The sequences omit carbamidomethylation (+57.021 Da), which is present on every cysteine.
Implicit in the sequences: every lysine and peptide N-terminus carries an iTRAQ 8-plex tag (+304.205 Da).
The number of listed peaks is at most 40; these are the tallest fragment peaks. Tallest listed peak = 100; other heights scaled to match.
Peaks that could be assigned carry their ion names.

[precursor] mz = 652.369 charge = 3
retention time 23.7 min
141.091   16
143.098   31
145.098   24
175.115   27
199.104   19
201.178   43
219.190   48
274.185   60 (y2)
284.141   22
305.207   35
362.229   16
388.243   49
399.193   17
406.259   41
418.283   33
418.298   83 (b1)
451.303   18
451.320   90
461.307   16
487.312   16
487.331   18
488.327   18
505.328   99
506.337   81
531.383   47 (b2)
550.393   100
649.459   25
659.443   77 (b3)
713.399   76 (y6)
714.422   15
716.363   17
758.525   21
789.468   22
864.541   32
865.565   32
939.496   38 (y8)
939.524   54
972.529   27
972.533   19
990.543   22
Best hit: IIQVEEPEPQVDVR
Match probability: 90%
Other candidates: none in contention
Modified residues: only the fixed ones | Chemical formula: C79[13C]7H143N22[15N]O28 | Matched intensity: 25% | Backbone bonds with an ion: 6 of 13 | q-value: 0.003

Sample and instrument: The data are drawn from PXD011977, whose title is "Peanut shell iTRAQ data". Taxonomy: Arachis hypogaea. The sample: run type: fraction series; material: shell; extract: high-pH reversed-phase peptide fraction; itraq channels: mixed treatment conditions. Digestion was done with trypsin. The instrument was TripleTOF 5600.